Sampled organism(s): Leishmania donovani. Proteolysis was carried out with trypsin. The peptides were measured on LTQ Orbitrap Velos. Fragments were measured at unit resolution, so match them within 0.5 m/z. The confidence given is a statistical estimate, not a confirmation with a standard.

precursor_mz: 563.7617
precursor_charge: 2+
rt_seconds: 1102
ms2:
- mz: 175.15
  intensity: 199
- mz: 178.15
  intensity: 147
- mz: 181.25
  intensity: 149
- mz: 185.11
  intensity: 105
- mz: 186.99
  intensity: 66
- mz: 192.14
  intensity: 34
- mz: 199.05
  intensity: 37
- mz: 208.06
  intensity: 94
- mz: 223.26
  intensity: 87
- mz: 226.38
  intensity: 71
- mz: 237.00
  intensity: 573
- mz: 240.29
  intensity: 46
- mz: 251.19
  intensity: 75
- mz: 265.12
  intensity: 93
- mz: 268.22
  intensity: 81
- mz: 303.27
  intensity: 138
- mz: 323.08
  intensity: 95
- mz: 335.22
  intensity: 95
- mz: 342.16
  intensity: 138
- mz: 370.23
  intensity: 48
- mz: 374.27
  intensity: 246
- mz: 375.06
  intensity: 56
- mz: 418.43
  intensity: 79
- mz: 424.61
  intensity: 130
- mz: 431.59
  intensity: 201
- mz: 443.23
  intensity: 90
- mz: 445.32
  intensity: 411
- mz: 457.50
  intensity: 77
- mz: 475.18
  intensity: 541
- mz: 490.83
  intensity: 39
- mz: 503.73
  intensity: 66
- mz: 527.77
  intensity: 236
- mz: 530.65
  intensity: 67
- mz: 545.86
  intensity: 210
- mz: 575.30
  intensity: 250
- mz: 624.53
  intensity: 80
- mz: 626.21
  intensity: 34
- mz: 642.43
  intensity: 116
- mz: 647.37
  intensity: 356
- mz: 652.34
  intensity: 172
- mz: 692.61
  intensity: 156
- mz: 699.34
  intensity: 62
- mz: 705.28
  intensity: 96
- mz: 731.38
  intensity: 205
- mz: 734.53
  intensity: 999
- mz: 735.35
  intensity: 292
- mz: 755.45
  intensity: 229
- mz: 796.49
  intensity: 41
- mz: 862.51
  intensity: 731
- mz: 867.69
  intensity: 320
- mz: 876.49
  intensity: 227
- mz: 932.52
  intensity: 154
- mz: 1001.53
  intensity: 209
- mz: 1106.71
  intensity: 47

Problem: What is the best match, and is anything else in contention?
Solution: TYQSSDAAQR [99%]

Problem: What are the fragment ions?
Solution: 175.15 y1, 237.00 a2, 265.12 b2, 303.27 y2, 374.27 y3, 445.32 y4, 647.37 y6, 734.53 y7, 796.49 a8, 862.51 y8

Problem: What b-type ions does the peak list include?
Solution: b2.

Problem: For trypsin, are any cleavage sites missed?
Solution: No, none.

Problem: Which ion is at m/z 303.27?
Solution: Peak m/z 303.27 -> y2: the last 2 residues (QR), charge 1+.

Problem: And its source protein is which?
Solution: CAS/CSE protein, C-terminus family protein (CGC21_36405, A0A3S7X3V7), residues 671 to 680; it is shared, with other genes numbering 2.